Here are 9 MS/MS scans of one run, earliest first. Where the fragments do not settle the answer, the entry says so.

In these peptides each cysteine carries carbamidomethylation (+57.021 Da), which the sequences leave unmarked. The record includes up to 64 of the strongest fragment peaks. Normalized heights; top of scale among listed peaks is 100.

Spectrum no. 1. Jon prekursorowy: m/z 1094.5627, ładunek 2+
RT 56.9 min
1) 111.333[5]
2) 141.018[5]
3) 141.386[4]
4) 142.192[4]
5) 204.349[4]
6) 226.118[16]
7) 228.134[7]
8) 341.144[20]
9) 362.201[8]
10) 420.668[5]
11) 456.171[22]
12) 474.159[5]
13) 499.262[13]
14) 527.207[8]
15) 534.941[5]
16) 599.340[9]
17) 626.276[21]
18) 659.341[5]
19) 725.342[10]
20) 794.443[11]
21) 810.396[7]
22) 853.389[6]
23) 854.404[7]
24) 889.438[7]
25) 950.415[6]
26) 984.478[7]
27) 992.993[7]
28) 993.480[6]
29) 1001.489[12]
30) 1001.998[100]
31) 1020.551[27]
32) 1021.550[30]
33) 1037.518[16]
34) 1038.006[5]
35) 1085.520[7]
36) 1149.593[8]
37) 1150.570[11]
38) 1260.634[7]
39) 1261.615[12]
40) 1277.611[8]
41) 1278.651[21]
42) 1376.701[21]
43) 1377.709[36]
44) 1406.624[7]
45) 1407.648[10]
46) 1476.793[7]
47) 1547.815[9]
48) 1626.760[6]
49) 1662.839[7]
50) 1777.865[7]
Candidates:
1. IAPQDDAVVQEPEPVVHSAGK selected as M+2 | high
Peak identities: y4 362.201, y5 499.262, y8 794.443, y10 1020.551, y11 1149.593, y13 1376.701, y19^2 1001.489, b8 810.396, b10 1037.518, y12-NH3 1260.634, y19-NH3^2 992.993, int. PQD 341.144, int. PQDD 456.171, int. PQDDA 527.207, int. PQDDAV 626.276, y19^2 isotope 1001.998, y10 isotope 1021.550, y13 isotope 1377.709

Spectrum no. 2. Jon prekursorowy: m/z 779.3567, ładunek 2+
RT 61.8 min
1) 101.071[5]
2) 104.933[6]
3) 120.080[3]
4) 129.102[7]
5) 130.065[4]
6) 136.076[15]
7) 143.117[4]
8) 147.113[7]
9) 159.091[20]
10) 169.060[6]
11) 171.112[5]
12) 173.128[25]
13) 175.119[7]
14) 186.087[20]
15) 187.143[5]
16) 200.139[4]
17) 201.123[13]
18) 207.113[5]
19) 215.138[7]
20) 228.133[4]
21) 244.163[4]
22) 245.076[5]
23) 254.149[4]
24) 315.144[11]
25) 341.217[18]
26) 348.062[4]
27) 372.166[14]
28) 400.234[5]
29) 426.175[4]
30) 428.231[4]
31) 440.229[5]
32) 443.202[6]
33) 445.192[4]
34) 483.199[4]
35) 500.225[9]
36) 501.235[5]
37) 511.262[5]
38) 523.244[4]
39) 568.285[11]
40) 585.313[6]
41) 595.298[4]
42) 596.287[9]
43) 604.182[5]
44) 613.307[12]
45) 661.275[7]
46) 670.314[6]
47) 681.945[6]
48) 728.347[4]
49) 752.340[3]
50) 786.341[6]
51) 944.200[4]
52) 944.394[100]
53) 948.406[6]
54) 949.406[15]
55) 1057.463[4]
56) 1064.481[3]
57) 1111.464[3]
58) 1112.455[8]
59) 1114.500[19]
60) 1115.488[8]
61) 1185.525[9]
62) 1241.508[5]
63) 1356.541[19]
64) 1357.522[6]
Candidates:
1. GQWAGIPADCCPPK selected as M+1 | very high
Peak identities: y1 147.113, y2 244.163, y3 341.217, y5 661.275, y8 944.394, y9 1057.463, y10 1114.500, y11 1185.525, b2 186.087, b3 372.166, b4 443.202, b5 500.225, b6 613.307, y1-H2O 129.102, b2-NH3 169.060, b4-NH3 426.175, b5-NH3 483.199, b6-H2O 595.298, b6-NH3 596.287, a6 585.313, int. GI-CO 143.117, int. GI 171.112, int. QW 315.144, int. WAGI 428.231, int. PADCC 604.182, imm. Q 101.071, imm. W 159.091

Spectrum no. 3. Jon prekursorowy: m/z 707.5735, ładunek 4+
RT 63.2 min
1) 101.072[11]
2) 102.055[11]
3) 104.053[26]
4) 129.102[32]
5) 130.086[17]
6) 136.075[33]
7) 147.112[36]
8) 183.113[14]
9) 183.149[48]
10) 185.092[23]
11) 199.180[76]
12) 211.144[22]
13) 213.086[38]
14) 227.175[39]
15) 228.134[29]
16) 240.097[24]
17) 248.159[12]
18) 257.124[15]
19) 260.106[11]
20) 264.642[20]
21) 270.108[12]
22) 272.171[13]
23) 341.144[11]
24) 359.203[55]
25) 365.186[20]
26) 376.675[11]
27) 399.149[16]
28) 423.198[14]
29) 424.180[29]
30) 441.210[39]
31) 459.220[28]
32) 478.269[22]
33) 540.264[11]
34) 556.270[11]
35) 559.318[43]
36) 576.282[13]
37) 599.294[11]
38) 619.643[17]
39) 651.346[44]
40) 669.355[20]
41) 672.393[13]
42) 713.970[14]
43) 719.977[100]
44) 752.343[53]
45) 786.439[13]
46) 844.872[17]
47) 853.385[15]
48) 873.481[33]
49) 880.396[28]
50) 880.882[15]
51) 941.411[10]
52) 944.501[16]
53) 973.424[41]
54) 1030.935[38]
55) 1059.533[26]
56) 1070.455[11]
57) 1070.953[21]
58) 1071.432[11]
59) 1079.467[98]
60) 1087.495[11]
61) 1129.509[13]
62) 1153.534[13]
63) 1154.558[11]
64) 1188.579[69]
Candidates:
1. QQTTPLPDGEADDNEKDEEHVLSMK selected as M+1 | very high
Peak identities: y1 147.112, y3 365.186, y4 478.269, y9 1087.495, y14^2 844.872, y15^2 880.396, y17^2 973.424, y18^2 1030.935, y19^2 1079.467, y19^3 719.977, b2 257.124, b4 459.220, b5 556.270, b6 669.355, y1-H2O 129.102, y1-NH3 130.086, y10-H2O^2 599.294, y19-H2O^2 1070.455, y19-NH3^2 1070.953, b2-NH3 240.097, b3-NH3 341.144, b4-H2O 441.210, b6-H2O 651.346, a1 101.072, int. PL-CO 183.149, int. PD-CO 185.092, int. PL 211.144, int. PD 213.086, int. PDG 270.108, int. PDGE 399.149, imm. E 102.055, imm. M 104.053

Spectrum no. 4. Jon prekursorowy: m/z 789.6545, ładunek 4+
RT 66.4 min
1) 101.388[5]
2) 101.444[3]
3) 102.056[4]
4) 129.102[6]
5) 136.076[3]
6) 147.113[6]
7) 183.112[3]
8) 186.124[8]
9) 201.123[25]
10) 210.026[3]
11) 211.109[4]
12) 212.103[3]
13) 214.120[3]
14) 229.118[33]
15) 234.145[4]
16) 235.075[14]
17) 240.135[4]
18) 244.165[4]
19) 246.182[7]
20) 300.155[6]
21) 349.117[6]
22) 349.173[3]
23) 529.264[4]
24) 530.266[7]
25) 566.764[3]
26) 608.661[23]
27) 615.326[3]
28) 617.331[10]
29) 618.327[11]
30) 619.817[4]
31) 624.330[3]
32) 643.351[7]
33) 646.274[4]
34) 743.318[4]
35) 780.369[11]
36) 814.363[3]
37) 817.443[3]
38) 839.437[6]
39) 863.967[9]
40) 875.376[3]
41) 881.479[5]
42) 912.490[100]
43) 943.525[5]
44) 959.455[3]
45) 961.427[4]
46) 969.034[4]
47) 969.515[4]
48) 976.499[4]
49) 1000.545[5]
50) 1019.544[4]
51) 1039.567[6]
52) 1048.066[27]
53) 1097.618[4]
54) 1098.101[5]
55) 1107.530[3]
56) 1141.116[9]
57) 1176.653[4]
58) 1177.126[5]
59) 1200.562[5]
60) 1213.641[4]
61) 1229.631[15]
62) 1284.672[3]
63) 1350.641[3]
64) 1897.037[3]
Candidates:
1. VEASAEDTASVGTIPPVSKDEKPTEAAVEVK selected as M+1 | high
Peak identities: y1 147.113, y2 246.182, y16^2 863.967, y17^2 912.490, y17^3 608.661, y18^2 969.034, y19^2 1019.544, y20^2 1048.066, y22^2 1141.116, y25^2 1284.672, b2 229.118, b3 300.155, y1-H2O 129.102, y20-NH3^2 1039.567, b2-H2O 211.109, a2 201.123, int. PPVSKD 624.330, imm. E 102.056

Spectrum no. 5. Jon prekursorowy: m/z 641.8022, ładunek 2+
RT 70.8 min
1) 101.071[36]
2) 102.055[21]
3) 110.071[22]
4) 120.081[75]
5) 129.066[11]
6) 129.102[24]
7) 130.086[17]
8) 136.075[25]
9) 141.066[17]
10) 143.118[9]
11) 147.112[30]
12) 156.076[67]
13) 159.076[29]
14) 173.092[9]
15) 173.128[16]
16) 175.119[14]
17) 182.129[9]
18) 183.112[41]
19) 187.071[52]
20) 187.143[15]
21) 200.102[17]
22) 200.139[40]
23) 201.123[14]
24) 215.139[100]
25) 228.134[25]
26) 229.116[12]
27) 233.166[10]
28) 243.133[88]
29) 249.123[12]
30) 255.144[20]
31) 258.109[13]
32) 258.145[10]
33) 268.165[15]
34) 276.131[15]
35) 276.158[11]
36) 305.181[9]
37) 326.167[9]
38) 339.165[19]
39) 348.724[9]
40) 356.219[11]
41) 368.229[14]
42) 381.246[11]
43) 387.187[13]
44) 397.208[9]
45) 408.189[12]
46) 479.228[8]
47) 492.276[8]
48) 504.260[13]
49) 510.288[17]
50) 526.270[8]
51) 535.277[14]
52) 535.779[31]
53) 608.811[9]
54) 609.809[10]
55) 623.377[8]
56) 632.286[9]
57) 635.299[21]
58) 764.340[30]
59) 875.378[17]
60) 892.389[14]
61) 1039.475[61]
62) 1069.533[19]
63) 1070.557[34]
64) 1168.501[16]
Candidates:
1. IEFQEMVEEK selected as M+1 | high
Peak identities: y1 147.112, y2 276.158, y4 504.260, y5 635.299, y6 764.340, y7 892.389, y8 1039.475, y9 1168.501, b2 243.133, y1-H2O 129.102, y1-NH3 130.086, y2-H2O 258.145, y3-H2O 387.187, y7-NH3 875.378, a2 215.139, p-H2O^2 632.286, imm. Q 101.071, imm. E 102.055, imm. F 120.081

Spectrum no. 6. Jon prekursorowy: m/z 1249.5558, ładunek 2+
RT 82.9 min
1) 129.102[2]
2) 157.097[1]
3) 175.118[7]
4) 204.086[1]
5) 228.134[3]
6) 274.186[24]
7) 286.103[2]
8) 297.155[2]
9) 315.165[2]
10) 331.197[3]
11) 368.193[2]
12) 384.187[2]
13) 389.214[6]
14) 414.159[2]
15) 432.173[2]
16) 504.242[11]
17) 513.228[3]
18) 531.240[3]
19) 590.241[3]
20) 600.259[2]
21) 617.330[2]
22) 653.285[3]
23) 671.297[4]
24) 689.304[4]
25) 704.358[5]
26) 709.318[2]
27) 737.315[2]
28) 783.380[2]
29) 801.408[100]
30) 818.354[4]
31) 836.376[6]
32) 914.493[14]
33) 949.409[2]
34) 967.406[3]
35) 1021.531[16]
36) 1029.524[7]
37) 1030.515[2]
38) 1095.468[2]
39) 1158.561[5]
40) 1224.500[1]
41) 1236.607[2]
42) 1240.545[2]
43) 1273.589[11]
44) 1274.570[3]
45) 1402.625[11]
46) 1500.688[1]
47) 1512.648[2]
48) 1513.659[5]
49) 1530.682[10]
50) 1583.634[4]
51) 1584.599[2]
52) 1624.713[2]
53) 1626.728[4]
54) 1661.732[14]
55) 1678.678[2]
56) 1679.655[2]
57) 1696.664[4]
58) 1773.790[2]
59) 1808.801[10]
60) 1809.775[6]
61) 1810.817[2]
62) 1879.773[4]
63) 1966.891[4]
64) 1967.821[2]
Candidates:
1. VGASSESAFMQEDEDIPSIDDVR selected as M+1 | very high
Peak identities: y1 175.118, y2 274.186, y3 389.214, y4 504.242, y5 617.330, y6 704.358, y7 801.408, y8 914.493, y9 1029.524, y10 1158.561, y11 1273.589, y12 1402.625, y13 1530.682, y14 1661.732, y15 1808.801, y17 1966.891, b2 157.097, b3 228.134, b4 315.165, b6 531.240, b8 689.304, b9 836.376, b10 967.406, b11 1095.468, b12 1224.500, b15 1583.634, y13-NH3 1513.659, b4-H2O 297.155, b5-H2O 384.187, b6-H2O 513.228, b7-H2O 600.259, b8-H2O 671.297, b10-H2O 949.409, b16-H2O 1678.678, b16-NH3 1679.655, a2 129.102, p-NH3^2 1240.545

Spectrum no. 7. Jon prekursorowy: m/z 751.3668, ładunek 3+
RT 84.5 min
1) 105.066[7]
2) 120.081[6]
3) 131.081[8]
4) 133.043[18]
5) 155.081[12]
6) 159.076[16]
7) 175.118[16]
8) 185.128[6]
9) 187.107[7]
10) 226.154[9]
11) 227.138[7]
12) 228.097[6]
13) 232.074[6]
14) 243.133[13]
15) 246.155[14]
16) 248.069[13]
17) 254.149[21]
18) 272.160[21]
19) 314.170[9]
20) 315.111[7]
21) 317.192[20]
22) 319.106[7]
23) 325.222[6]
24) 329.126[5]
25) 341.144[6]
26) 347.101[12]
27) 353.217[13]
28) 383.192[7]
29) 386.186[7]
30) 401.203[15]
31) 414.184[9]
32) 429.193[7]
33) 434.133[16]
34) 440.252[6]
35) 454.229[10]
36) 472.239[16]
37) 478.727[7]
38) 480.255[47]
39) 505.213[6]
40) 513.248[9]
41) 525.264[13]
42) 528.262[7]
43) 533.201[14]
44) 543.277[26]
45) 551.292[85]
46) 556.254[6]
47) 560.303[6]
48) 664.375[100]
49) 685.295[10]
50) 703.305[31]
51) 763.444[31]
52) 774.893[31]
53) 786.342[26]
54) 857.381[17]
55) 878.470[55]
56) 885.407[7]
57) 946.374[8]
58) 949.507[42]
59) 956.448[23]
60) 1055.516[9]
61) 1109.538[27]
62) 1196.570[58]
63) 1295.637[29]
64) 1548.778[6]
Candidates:
1. SALEAACPGVVSCADVIAYAAR selected as M+1 | very high
Peak identities: y1 175.118, y2 246.155, y3 317.192, y4 480.255, y5 551.292, y6 664.375, y7 763.444, y8 878.470, y9 949.507, y10 1109.538, y11 1196.570, y12 1295.637, y15 1548.778, y15^2 774.893, b2 159.076, b3 272.160, b4 401.203, b5 472.239, b6 543.277, b7 703.305, b9 857.381, b10 956.448, b11 1055.516, b3-H2O 254.149, b4-H2O 383.192, b5-H2O 454.229, b6-H2O 525.264, b7-H2O 685.295, a2 131.081, int. PG 155.081, int. AL 185.128, int. VS 187.107, int. AC 232.074, int. LE 243.133, int. SC 248.069, int. ALE 314.170, int. CPG 315.111, int. SCA 319.106, int. ACP 329.126, int. CAD 347.101, int. PGVV 353.217, int. SCAD 434.133, int. PGVVS 440.252, imm. C(cam) 133.043

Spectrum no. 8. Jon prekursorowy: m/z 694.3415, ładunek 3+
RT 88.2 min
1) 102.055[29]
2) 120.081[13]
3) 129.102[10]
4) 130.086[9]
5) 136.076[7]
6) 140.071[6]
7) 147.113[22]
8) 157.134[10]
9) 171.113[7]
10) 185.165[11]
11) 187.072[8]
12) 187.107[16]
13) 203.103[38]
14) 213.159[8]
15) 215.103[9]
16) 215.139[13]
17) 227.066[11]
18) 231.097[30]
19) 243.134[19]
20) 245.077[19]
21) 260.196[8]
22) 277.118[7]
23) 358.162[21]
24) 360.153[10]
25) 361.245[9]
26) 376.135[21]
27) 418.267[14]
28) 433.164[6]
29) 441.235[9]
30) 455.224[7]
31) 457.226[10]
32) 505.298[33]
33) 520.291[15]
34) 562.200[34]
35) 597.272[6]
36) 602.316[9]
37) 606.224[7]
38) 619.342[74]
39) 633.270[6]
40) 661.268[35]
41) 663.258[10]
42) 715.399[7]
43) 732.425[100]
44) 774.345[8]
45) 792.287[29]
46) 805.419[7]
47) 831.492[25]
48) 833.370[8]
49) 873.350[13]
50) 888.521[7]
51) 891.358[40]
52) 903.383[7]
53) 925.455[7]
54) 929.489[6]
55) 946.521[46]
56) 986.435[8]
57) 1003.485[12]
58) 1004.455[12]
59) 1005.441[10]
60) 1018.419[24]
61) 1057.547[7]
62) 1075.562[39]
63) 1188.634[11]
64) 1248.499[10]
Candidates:
1. TEPMM(+15.99)GEVLEDVLNSGTIK selected as M+2 | low
2. TEPM(+15.99)MGEVLEDVLNSGTIK selected as M+2 | low
These differ only in where the modification sits.
Peak identities for the leading candidate: y1 147.113, y2 260.196, y3 361.245, y4 418.267, y5 505.298, y6 619.342, y7 732.425, y8 831.492, y9 946.521, y10 1075.562, y11 1188.634, b2 231.097, b5 606.224, b7 792.287, b8 891.358, b11 1248.499, y1-H2O 129.102, y1-NH3 130.086, y6-NH3 602.316, y7-NH3 715.399, y9-NH3 929.489, y10-H2O 1057.547, b8-H2O 873.350, b9-H2O 986.435, a2 203.103, int. VL-CO 185.165, int. GE 187.072, int. DV-CO 187.107, int. VL 213.159, int. DV 215.103, int. TI 215.139, int. ED-H2O 227.066, int. LE 243.134, int. ED 245.077, int. LED 358.162, int. NSGT 360.153, int. PMM(+15.99) 376.135, int. VLED 457.226, int. PMM(+15.99)GE 562.200, int. PMM(+15.99)GEV 661.268, imm. E 102.055

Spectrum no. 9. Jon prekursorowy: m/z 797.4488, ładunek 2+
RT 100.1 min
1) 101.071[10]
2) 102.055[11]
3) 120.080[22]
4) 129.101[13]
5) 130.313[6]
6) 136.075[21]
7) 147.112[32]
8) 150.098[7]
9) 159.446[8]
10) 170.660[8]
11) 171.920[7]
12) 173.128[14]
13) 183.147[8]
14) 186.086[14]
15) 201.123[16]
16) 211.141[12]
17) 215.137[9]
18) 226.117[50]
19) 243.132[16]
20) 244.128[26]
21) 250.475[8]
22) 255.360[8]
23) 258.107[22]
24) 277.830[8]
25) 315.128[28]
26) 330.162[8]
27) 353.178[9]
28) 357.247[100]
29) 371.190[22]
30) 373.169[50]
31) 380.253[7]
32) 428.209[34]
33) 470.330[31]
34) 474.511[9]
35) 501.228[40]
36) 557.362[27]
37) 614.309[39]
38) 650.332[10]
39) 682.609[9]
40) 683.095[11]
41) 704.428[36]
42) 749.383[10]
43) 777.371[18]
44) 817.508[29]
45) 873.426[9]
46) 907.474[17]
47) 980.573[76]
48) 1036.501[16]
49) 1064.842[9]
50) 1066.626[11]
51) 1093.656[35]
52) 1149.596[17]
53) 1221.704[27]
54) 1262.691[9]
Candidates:
1. (+43.01)-SLEQIYLFSLPIK | high
Peak identities: y1 147.112, y3 357.247, y4 470.330, y5 557.362, y6 704.428, y7 817.508, y8 980.573, y9 1093.656, y10 1221.704, b2 244.128, b3 373.169, b4 501.228, b5 614.309, b6 777.371, y1-H2O 129.101, b2-H2O 226.117, b7-NH3 873.426, int. SL-CO 173.128, int. LP-CO 183.147, int. SL 201.123, int. LP 211.141, int. LE-CO 215.137, int. LE 243.132, int. EQ 258.107, int. LEQ-H2O 353.178, int. LEQ 371.190, imm. Q 101.071, imm. E 102.055, imm. F 120.080, imm. Y 136.075

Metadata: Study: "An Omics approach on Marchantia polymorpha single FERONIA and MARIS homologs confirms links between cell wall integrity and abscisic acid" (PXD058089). In terms of species, the sample is from Marchantia polymorpha. Sample details: run type: fraction series; material: thallus with rhizoids; pooled conditions: Tak-1, Tak-2, Mpfer-1, Mpmri-1; extract: strong cation exchange fractionation; fraction: SCX fraction 5. Digestion of the proteins employed trypsin. Fragmentation was carried out by HCD, with Q Exactive Plus as the instrument.